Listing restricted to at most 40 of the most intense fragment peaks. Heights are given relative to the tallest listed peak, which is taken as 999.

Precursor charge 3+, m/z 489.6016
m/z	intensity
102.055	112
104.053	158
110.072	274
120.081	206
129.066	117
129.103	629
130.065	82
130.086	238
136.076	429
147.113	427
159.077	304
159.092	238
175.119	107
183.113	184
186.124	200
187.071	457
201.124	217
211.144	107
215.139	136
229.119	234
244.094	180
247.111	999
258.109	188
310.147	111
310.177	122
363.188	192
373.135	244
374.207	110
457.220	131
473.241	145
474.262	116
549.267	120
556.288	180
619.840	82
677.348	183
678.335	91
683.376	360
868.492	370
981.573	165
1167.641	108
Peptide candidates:
1. IDAGEIGKPIYYK, very high, 99%
Precursor error: +0.9 ppm; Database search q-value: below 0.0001; Species: Bacillus subtilis; Residues whose order the peaks leave open: I1-D2, G4-E5, G7-K8, P9-I10
Fragment assignments: 147.113 y1 +K; 310.177 y2 +Y; 473.241 y3 +Y; 683.376 y5 +PI; 868.492 y7 +GK; 981.573 y8 +I; 1167.641 y10 +GE; 619.840 y11++ +A; 229.119 b2 +ID; 129.103 y1-H2O; 130.086 y1-NH3; 201.124 a2; 244.094 DAG internal; 258.109 AGE internal; 373.135 DAGE internal; 374.207 PIY internal; 102.055 immonium E; 136.076 immonium Y

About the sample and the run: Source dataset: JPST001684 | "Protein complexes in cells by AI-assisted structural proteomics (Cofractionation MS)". Sample source (organism): Bacillus subtilis subsp. subtilis str. 168. Recorded for this sample: strain: 168. Proteins were subjected to digestion with trypsin. MS used: Q Exactive.